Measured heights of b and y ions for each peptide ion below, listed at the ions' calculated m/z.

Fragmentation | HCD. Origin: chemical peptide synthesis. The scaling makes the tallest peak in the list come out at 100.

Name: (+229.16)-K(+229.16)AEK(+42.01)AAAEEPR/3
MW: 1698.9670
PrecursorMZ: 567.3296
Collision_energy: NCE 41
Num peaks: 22
175.119 24 y1
272.172 100 y2
294.218 5 b1++
329.736 4 b2++
394.258 15 b3++
401.214 6 y3
479.310 29 b4++
514.829 45 b5++
530.257 2 y4
550.347 47 b6++
585.866 32 b7++
587.428 4 b1
601.294 5 y5
650.387 28 b8++
672.331 8 y6
714.909 15 b9++
743.368 9 y7
787.508 2 b3
913.474 5 y8
957.613 3 b4
1042.516 2 y9
1113.553 6 y10

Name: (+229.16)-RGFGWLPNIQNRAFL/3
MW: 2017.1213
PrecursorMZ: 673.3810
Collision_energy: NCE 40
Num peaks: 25
132.102 9 y1
193.639 3 b1++
279.170 8 y2
295.684 4 b3++
324.195 41 b4++
386.271 13 b1
417.235 86 b5++
473.777 47 b6++
506.309 10 y4
522.303 13 b7++
579.325 35 b8++
590.361 4 b3
620.352 27 y5
635.867 7 b9++
647.383 44 b4
699.896 4 b10++
748.410 54 y6
756.917 4 b11++
788.425 27 y13++
833.462 70 b5
861.494 33 y7
946.546 23 b6
975.537 44 y8
1072.590 100 y9
1157.642 7 b8

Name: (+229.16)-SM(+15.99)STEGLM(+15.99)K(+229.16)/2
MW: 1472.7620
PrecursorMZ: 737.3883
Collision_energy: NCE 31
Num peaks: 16
317.202 58 b1
376.276 79 y1
464.238 25 b2
523.311 36 y2
551.270 23 b3
636.395 17 y3
652.317 25 b4
693.417 100 y4
781.360 85 b5
822.459 34 y5
838.381 10 b6
923.507 42 y6
951.465 37 b7
1010.539 35 y7
1098.501 30 b8
1157.574 19 y8

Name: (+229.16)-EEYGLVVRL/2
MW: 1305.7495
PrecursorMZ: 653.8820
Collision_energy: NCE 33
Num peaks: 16
132.102 2 y1
288.203 8 y2
359.213 31 b1
387.271 5 y3
486.340 6 y4
488.255 39 b2
588.335 100 b8++
599.424 5 y5
651.319 14 b3
656.445 13 y6
708.340 26 b4
819.509 31 y7
821.424 58 b5
920.493 52 b6
948.551 24 y8
1019.561 19 b7

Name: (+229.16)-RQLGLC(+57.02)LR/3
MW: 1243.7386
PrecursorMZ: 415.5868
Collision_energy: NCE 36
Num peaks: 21
175.119 66 y1
193.639 26 b1++
224.620 3 y3++
257.669 15 b2++
281.163 3 y4++
288.203 20 y2
314.211 4 b3++
342.721 27 b4++
386.271 32 b1
399.263 41 b5++
448.234 74 y3
479.279 47 b6++
514.330 2 b2
535.821 11 b7++
561.318 33 y4
618.339 100 y5
684.435 7 b4
731.423 27 y6
797.519 7 b5
859.482 16 y7
957.550 2 b6

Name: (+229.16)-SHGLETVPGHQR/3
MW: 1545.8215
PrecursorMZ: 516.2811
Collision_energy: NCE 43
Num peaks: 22
175.119 20 y1
220.622 6 y3++
227.634 38 b2++
249.133 2 y4++
256.145 54 b3++
297.659 14 y5++
303.178 8 y2
312.687 19 b4++
317.202 9 b1
377.208 26 b5++
427.732 5 b6++
440.236 6 y3
454.261 21 b2
497.258 21 y4
511.283 57 b3
594.311 100 y5
624.367 13 b4
693.379 4 y6
753.409 12 b5
794.427 5 y7
854.457 4 b6
923.469 3 y8